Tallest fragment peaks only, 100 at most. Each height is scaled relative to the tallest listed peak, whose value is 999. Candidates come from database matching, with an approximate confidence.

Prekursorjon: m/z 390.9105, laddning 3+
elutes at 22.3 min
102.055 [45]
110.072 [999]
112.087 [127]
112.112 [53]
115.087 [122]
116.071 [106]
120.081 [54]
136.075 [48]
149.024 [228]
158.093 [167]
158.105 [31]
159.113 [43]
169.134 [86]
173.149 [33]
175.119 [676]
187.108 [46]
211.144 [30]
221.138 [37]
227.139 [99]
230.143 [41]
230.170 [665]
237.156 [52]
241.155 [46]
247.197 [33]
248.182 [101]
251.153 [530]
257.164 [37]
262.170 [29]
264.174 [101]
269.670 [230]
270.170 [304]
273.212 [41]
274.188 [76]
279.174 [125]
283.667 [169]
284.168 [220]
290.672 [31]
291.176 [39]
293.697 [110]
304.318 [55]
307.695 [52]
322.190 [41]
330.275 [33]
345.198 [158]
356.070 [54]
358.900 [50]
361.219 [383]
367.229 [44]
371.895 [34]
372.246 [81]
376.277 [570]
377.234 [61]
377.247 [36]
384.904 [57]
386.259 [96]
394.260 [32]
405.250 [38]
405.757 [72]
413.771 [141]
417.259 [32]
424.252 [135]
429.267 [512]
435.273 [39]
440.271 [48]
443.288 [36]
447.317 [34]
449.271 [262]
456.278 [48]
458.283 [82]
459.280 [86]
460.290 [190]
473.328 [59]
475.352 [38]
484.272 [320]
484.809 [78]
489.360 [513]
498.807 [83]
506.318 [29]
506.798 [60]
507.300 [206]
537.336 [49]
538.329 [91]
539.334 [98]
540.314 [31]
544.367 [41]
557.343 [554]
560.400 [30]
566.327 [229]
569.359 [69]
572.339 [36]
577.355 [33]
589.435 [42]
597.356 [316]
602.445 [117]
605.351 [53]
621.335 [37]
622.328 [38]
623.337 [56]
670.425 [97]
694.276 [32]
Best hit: [TMT6plex]-DRLPVSVR [0.99]
Mods: a TMT 6/10/11-plex tag on the N-terminus
Formula: C48[13C]4H92N15[15N]O14
Calculated monoisotopic mass: 1169.7083 Da
Error: +1.1 ppm
Neutral mass: 1169.710 Da
Assignments: y(1) (175.119), y(2) (274.188), y(3) (361.219), y(4) (460.290), y(5) (557.343), y(5)^2 (279.174), y(6) (670.425), y(7)^2 (413.771), b(1) (345.198), b(2)^2 (251.153), b(3)^2 (307.695), b(5)^2 (405.757), b(6)^2 (449.271), b(7)^2 (498.807), y(1)-NH3 (158.093), y(2)-NH3 (257.164), y(5)-H2O (539.334), y(5)-NH3 (540.314), y(5)-H2O^2 (270.170), y(7)-NH3^2 (405.250), b(2)-NH3 (484.272), b(3)-NH3 (597.356), b(6)-H2O^2 (440.271), parent-H2O^3 (384.904), immonium R-NH3 (112.087), whole tag (230.170)

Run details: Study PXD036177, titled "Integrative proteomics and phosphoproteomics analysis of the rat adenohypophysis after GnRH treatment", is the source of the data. This sample is of Rattus norvegicus origin. Sample details: material: adenohypophysis; multiplexed conditions: negative control and GnRH (gonadorelin) treated. Proteins were subjected to digestion with trypsin. Run on Q Exactive HF, fragmented with HCD.